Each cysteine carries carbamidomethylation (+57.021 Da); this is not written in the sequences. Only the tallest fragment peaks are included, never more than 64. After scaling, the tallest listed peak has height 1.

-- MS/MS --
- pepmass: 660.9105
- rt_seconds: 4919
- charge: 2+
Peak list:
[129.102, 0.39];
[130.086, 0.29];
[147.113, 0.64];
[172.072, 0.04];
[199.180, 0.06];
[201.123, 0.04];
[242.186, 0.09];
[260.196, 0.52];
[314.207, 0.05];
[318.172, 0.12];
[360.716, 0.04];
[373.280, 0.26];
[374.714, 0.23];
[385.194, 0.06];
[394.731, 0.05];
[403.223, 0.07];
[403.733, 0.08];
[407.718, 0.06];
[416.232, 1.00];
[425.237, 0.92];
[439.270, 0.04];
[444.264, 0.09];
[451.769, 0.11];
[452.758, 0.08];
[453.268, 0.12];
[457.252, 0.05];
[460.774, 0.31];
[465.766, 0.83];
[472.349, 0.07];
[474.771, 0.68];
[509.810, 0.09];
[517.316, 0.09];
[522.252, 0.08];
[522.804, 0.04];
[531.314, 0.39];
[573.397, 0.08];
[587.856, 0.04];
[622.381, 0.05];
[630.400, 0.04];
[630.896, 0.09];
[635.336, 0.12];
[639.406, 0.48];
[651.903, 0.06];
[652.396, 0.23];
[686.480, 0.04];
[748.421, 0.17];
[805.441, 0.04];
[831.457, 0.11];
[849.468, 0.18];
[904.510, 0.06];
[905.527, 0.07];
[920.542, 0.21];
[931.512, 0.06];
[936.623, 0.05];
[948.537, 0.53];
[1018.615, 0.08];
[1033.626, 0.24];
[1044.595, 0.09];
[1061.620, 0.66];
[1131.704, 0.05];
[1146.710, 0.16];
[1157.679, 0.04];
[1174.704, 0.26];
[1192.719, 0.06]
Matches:
  [+43.0058]-QGRHLLTVLLK - 0.65
Observed mass: 1319.806 Da
Matched peaks:
- 147.113: y(1)
- 260.196: y(2)
- 373.280: y(3)
- 472.349: y(4)
- 573.397: y(5)
- 686.480: y(6)
- 936.623: y(8)
- 172.072: b(1)
- 385.194: b(3)
- 522.252: b(4)
- 635.336: b(5)
- 318.172: b(5)^2
- 748.421: b(6)
- 374.714: b(6)^2
- 849.468: b(7)
- 425.237: b(7)^2
- 948.537: b(8)
- 474.771: b(8)^2
- 1061.620: b(9)
- 531.314: b(9)^2
- 1174.704: b(10)
- 587.856: b(10)^2
- 129.102: y(1)-H2O
- 130.086: y(1)-NH3
- 242.186: y(2)-H2O
- 831.457: b(7)-H2O
- 416.232: b(7)-H2O^2
- 931.512: b(8)-NH3
- 465.766: b(8)-H2O^2
- 1044.595: b(9)-NH3
- 522.804: b(9)-NH3^2
- 1157.679: b(10)-NH3
- 920.542: a(8)
- 1033.626: a(9)
- 1146.710: a(10)
- 651.903: precursor-H2O^2
- 652.396: precursor-NH3^2
- 201.123: internal TV
- 314.207: internal LTV

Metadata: Digestion enzyme: trypsin. The instrument in this experiment was Orbitrap Exploris 480; ions were fragmented by HCD.